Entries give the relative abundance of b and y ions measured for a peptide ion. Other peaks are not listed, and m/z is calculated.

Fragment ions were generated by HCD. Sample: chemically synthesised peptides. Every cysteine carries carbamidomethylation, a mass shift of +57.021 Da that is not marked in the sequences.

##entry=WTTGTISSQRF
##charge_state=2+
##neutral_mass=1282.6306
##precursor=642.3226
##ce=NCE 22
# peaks
288.13|366 = b2
322.19|33 = y2
498.76|100 = y9²⁺
537.28|133 = y4
547.25|33 = b5
559.78|166 = b10²⁺
624.31|999 = y5
660.34|67 = b6
737.39|233 = y6
838.44|100 = y7
895.46|300 = y8
996.51|799 = y9
1097.56|166 = y10

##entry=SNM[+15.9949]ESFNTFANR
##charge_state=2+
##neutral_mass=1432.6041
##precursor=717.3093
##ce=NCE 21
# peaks
175.12|120 = y1
202.08|150 = b2
289.16|280 = y2
349.12|310 = b3
360.20|509 = y3
478.16|360 = b4
507.27|310 = y4
565.19|200 = b5
608.32|360 = y5
616.77|989 = y10²⁺
673.79|160 = y11²⁺
712.26|260 = b6
722.36|999 = y6
826.30|110 = b7
869.43|629 = y7
927.35|100 = b8
956.46|719 = y8
1074.42|50 = b9
1085.50|470 = y9
1145.46|50 = b10
1232.54|90 = y10
1259.50|30 = b11

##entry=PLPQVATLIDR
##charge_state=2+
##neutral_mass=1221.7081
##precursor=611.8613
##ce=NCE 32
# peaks
175.12|100 = y1
211.14|140 = b2
290.15|20 = y2
403.23|30 = y3
436.26|20 = b4
458.27|20 = y8²⁺
506.79|999 = y9²⁺
516.31|50 = y4
535.32|10 = b5
563.33|40 = y10²⁺
617.36|110 = y5
688.40|310 = y6
787.47|410 = y7
915.53|110 = y8
1012.58|480 = y9
1125.66|10 = y10

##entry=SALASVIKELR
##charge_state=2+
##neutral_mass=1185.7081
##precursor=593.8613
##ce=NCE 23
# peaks
159.08|100 = b2
175.12|320 = y1
272.16|529 = b3
288.20|370 = y2
343.20|500 = b4
417.25|290 = y3
422.77|310 = y7²⁺
430.23|90 = b5
458.28|350 = y8²⁺
514.83|999 = y9²⁺
529.30|310 = b6
545.34|350 = y4
658.42|769 = y5
757.49|360 = y6
844.53|919 = y7
899.52|180 = b9
915.56|430 = y8
1028.65|90 = y9

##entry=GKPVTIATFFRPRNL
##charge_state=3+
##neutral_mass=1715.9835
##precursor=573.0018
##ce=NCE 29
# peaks
132.10|20 = y1
186.12|160 = b2
499.30|20 = y4
561.31|50 = y9²⁺
617.86|60 = y10²⁺
668.38|430 = y11²⁺
717.91|140 = y12²⁺
766.44|999 = y13²⁺